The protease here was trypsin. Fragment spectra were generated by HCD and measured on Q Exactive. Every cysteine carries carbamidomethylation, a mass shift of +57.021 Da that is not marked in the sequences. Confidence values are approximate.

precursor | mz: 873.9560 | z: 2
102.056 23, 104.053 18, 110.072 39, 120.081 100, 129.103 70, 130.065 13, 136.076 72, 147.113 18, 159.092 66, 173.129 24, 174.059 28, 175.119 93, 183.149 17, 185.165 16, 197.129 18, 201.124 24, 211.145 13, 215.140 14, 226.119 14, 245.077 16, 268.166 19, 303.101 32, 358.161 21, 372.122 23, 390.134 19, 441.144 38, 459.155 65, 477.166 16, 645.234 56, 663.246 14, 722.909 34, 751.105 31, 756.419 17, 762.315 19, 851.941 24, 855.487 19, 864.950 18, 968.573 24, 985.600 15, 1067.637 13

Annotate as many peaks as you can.
* 175.119 = y1 +R
* 985.600 = y8
* 722.909 = y12 2+
* 174.059 = b1 +[Acetyl]-M
* 303.101 = b2 +E
* 390.134 = b3 +S
* 477.166 = b4 +S
* 663.246 = b5 +W
* 762.315 = b6 +V
* 756.419 = y6-NH3
* 855.487 = y7-NH3
* 968.573 = y8-NH3
* 1067.637 = y9-NH3
* 372.122 = b3-H2O
* 459.155 = b4-H2O
* 645.234 = b5-H2O
* 864.950 = prec-H2O 2+
* 183.149 = internal-PI-CO
* 211.145 = internal-PI
* 102.056 = Imm-E
* 104.053 = Imm-M
* 159.092 = Imm-W

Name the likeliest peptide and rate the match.
[Acetyl]-MESSWVIVMTPIRR
Confidence: very strong

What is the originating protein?
Nucleoside phosphorylase domain-containing protein (BOX15_Mlig020606g3, A0A267F8A0), residues 3 to 16; the same sequence is also encoded elsewhere (other genes: 4).

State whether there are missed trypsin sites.
Missed sites: 1, after R13.